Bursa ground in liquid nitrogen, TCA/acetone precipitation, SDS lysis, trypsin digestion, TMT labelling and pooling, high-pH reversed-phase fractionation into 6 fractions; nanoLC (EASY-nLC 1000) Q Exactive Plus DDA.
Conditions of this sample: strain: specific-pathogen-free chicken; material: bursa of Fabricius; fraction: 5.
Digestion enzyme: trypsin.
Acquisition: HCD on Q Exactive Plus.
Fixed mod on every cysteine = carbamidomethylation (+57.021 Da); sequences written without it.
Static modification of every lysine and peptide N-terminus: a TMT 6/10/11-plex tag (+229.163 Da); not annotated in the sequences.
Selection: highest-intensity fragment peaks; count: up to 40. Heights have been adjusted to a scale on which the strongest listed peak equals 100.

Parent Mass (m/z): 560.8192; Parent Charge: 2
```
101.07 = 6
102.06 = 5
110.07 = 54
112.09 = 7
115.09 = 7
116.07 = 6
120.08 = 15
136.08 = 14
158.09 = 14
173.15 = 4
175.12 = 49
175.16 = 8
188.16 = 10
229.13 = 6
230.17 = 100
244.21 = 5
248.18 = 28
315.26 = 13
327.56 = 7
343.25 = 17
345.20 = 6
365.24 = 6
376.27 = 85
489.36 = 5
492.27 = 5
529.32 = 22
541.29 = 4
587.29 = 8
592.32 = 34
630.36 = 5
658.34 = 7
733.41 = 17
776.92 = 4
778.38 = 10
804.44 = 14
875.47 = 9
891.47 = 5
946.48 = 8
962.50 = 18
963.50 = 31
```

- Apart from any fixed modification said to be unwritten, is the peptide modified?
  The answer is no.

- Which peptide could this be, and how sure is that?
  IADFGAAAR
Reliability: very strong
Competing matches: none

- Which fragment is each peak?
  [(112.09, "imm. R-NH3"), (120.08, "imm. F"), (158.09, "y1-NH3"), (175.12, "y1"), (229.13, "y2-NH3"), (230.17, "cleaved tag"), (315.26, "a1"), (343.25, "b1"), (529.32, "b3"), (592.32, "y6"), (733.41, "b5"), (778.38, "y8"), (804.44, "b6"), (875.47, "b7")]

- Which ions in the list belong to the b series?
  b1, b3, b5, b6 and b7.

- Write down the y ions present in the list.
  y1, y6 and y8.

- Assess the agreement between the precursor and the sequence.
  That is an error of -0.1 ppm, since the calculated m/z is 560.8193.

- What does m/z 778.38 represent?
  You are looking at y8 at m/z 778.38, which corresponds to the last 8 residues (ADFGAAAR), charge 1+.